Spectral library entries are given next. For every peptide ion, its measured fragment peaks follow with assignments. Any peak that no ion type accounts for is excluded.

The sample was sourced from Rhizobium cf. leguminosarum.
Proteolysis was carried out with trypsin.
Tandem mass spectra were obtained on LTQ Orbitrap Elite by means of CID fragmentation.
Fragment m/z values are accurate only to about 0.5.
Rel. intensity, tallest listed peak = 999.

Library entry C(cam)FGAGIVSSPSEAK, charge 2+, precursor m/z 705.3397
308.0 110 b2; 365.0 237 b3; 408.2 73 a4; 418.2 60 b4-H2O; 436.0 132 b4;
493.0 65 b5; 531.2 388 y5; 532.1 56 y5 iso1; 578.1 116 a6; 588.2 199 b6-H2O;
589.2 82 b6-H2O iso1; 606.1 342 b6; 607.1 158 b6 iso1; 618.2 360 y6; 619.2 64 y6 iso1;
677.3 105 a7; 687.2 300 b7-H2O; 696.3 354 p-H2O 2+; 774.3 65 b8-H2O; 792.3 104 b8;
804.3 999 y8; 805.3 316 y8 iso1; 861.4 47 b9-H2O; 879.2 60 b9; 880.4 34 b9 iso1;
917.4 124 y9; 918.3 59 y9 iso1; 974.4 536 y10; 975.4 211 y10 iso1; 1045.4 117 y11 or b11-H2O;
1102.5 366 y12; 1103.4 123 y12 iso1; 1263.5 57 b13; 1264.4 31 b13 iso1
Match confidence: firm

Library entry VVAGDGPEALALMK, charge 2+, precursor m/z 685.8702
198.9 63 b2; 269.9 79 b3; 277.9 82 y2; 391.1 68 y3; 442.1 140 b5;
462.1 110 y4; 551.1 67 y11 2+; 575.2 118 y5; 576.2 46 y5 iso1; 577.7 133 y12-H2O 2+;
578.1 88 b7-H2O; 586.7 999 y12 2+; 636.2 138 y13 2+; 676.7 351 p-H2O 2+; 872.4 220 y8;
873.3 81 y8 iso1; 909.3 75 b10; 929.4 372 y9; 930.4 125 y9 iso1; 1044.4 123 y10;
1045.3 60 y10 iso1; 1101.5 271 y11; 1102.3 202 y11 iso1; 1172.5 652 y12; 1173.5 258 y12 iso1;
1224.4 81 b13
Match confidence: firm

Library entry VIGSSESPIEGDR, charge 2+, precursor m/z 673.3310
270.0 59 b3; 347.0 101 y3; 357.1 55 b4; 426.1 41 b5-H2O; 476.1 92 y4;
545.3 52 a6; 555.2 57 b6-H2O; 558.2 199 y11-H2O 2+; 567.1 202 y11 2+; 573.2 114 b6;
623.8 226 y12 2+; 660.2 88 b7; 664.3 341 p-H2O 2+; 686.3 521 y6; 687.2 147 y6 iso1;
773.3 592 y7; 774.3 155 y7 iso1; 870.4 87 b9; 902.3 202 y8; 903.4 93 y8 iso1;
971.4 37 y9-H2O; 989.4 360 y9; 990.4 94 y9 iso1; 999.5 75 b10; 1058.5 64 y10-H2O;
1076.5 109 y10; 1077.5 36 y10 iso1; 1115.5 70 y11-H2O; 1133.5 999 y11; 1134.4 451 y11 iso1;
1171.5 38 b12
Match confidence: firm